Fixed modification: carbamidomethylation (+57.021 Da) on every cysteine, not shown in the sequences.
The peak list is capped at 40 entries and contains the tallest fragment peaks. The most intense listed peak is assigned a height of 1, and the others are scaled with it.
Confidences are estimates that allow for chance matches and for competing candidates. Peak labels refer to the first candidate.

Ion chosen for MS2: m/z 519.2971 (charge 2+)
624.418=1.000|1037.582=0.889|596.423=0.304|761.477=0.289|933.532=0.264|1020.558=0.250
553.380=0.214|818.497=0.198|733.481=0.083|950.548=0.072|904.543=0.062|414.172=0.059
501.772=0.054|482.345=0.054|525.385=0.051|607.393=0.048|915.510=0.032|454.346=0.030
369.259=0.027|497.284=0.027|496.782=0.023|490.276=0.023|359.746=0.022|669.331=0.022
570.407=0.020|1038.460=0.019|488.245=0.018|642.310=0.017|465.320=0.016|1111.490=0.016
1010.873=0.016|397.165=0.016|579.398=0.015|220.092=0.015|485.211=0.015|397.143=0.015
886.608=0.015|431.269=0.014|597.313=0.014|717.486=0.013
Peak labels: 624.42 is b6, 1037.58 is precursor, 596.42 is a6, 761.48 is b7, 553.38 is b5, 818.50 is b8, 733.48 is a7, 414.17 is y4, 482.35 is b4, 525.39 is a5, 607.39 is b6-NH3, 915.51 is b9-NH3, 454.35 is a4, 369.26 is b3, 669.33 is y7, 465.32 is b4-NH3, 220.09 is y2, 485.21 is y5, 397.14 is y4-NH3
Matches:
1. RVLIAAHGNS (high)
PTMs: none | Calculated mass: 1036.5778 Da | Mass error: +1.8 ppm | Share of listed intensity explained: 77% | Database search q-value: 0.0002 | Observed mass: 1036.580 Da | Cleavage: one end was not made by the enzyme | Order taken from the database: R1-L3, N9-S10

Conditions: Sampled organism(s): Mus musculus. The sample: treatment: proximity-dependent biotinylation of Lima1 interactors; extract: anti-biotin antibody enrichment of biotinylated peptides. The digest was prepared with trypsin. MS used: timsTOF Pro. Peaks come from MaxQuant's processed lists, in which most multiply charged fragments are given as 1+.